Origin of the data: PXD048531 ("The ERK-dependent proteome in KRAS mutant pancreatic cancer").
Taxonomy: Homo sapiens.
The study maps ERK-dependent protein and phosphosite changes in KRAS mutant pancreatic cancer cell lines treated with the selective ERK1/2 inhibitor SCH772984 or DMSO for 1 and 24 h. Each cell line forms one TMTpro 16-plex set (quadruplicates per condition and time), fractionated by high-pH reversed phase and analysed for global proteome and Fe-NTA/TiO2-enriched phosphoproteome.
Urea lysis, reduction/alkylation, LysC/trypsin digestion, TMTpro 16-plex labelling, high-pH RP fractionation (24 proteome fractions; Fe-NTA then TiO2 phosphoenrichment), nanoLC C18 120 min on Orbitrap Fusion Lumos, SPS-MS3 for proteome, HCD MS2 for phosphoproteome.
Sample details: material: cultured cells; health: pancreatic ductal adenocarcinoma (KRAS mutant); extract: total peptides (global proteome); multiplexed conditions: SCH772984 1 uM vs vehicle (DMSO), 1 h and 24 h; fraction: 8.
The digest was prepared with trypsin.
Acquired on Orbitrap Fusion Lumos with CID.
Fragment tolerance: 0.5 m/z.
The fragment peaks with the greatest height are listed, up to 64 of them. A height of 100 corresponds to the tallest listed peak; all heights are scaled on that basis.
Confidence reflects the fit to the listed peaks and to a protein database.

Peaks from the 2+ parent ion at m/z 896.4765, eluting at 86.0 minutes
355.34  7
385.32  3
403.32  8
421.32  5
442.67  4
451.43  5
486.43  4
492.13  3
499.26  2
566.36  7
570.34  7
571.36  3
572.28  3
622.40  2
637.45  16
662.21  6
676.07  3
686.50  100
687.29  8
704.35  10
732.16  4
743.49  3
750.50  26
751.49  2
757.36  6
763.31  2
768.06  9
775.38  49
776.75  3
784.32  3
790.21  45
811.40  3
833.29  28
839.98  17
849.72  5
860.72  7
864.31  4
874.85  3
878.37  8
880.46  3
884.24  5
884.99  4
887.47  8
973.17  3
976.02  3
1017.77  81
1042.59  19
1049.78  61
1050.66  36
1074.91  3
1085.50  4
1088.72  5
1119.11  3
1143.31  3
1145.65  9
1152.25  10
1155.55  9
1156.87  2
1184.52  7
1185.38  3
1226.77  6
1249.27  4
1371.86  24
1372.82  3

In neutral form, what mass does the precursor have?
1790.938 Da, the result of (m/z minus 1.00728) times 2.

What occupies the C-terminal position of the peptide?
Residue: lysine (K).

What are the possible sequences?
(ac)-AGSYPEGAPAVLADK(tmtpro)
Estimated probability: 99%
Close rivals: none close

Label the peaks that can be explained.
* 451.43 = y(1)
* 566.36 = y(2)
* 637.45 = y(3)
* 750.50 = y(4)
* 849.72 = y(5)
* 1017.77 = y(7)
* 1088.72 = y(8)
* 1145.65 = y(9)
* 1371.86 = y(11)
* 686.50 = y(11)^2+
* 768.06 = y(12)^2+
* 839.98 = y(14)^2+
* 421.32 = b(4)
* 704.35 = b(7)
* 775.38 = b(8)
* 1042.59 = b(11)
* 1155.55 = b(12)
* 1226.77 = b(13)
* 403.32 = b(4)-H2O
* 757.36 = b(8)-H2O
* 751.49 = y(4) M+1
* 1372.82 = y(11) M+1

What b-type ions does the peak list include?
b4, b7, b8, b11, b12 and b13.